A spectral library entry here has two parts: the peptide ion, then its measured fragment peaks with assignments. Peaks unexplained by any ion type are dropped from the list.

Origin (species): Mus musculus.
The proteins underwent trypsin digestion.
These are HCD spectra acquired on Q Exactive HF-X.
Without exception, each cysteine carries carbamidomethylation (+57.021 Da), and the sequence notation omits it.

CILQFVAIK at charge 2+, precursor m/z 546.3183
120.081 15 Imm-F
129.103 9 y1-H2O
130.087 4 y1-NH3
133.043 10 a1
147.113 13 y1
157.134 7 internal AI-CO
185.129 3 internal AI
242.150 6 internal LQ
246.127 100 a2
260.198 5 y2
274.122 25 b2
318.182 5 internal FVA
331.234 11 y3
375.203 2 internal QFV
387.207 4 b3
430.304 5 y4
431.265 2 internal FVAI
446.240 3 internal QFVA
488.288 3 internal LQFV
515.268 2 b4
537.316 3 prec-H2O++
577.370 12 y5
662.333 2 b5
688.407 5 y6-NH3
705.432 13 y6
801.483 1 y7-NH3
818.514 44 y7
832.449 1 b7
931.604 3 y8
Confidence: firm